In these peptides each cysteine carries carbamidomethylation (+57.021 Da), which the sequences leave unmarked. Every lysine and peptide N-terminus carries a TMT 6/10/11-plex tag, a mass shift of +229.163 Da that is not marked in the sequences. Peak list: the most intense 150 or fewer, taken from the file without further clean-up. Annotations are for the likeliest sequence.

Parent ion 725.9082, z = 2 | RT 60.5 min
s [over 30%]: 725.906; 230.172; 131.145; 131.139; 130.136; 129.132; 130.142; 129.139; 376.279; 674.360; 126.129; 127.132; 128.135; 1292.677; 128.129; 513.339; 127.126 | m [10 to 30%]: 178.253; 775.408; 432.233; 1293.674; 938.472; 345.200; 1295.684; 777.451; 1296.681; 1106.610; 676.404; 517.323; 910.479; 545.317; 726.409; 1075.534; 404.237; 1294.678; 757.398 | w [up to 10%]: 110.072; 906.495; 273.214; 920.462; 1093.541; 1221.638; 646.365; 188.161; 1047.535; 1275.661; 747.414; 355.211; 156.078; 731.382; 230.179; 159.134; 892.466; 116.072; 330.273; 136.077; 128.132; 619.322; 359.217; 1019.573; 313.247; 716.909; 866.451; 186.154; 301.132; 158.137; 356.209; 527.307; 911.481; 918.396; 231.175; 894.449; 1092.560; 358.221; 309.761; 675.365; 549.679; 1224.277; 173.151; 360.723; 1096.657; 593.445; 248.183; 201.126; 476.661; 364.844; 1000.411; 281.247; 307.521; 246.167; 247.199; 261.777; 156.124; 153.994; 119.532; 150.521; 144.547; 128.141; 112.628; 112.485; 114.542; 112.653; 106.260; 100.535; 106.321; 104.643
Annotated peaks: y(1) +K (376.279) | y(2) +H (513.339) | y(3) +Y (676.404) | y(4) +T (777.451) | y(5) +E (906.495) | y(6) +I (1019.573) | y(7) +S (1106.610) | b(1) +D (345.200) | b(2) +S (432.233) | b(3) +I (545.317) | b(4) +E (674.360) | b(5) +T (775.408) | b(6) +Y (938.472) | b(7) +H (1075.534) | b(3)-H2O (527.307) | b(5)-H2O (757.398) | b(6)-H2O (920.462) | a(2) (404.237) | a(3) (517.323) | a(4) (646.365) | a(5) (747.414) | a(6) (910.479) | a(7) (1047.535) | precursor++ (725.906) | int. SI (201.126) | int. YH (301.132) | H immonium (110.072) | Y immonium (136.077) | cleaved tag (230.172) | reporter ion (126.129) | reporter ion (127.126) | reporter ion (127.132) | reporter ion (128.129) | reporter ion (128.132) | reporter ion (128.135) | reporter ion (128.141) | reporter ion (129.132) | reporter ion (129.139) | reporter ion (130.136) | reporter ion (130.142) | reporter ion (131.139) | reporter ion (131.145) | cleaved tag M+1 (231.175) | b(4) M+1 (675.365) | precursor++ M+1 (726.409) | a(6) M+1 (911.481)
Rank 1: DSIETYHK
Certainty: secure
Mods: only the fixed ones
Chemical formula: C59[13C]8H105N13[15N]2O20
Monoisotopic mass: 1449.7869 Da
Cleavages seen: 7 of 7
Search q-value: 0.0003
Protein's organism: Desulfitobacterium hafniense
Residues whose order the peaks leave open: none

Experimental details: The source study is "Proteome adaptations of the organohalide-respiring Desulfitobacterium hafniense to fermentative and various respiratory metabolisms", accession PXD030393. The sample comes from Desulfitobacterium hafniense DCB-2. Experimental condition: strain: DCB-2; material: cells; extract: OFF-Gel peptide fraction; fraction: 05. The digesting enzyme was trypsin. These are HCD spectra acquired on Orbitrap Fusion Lumos.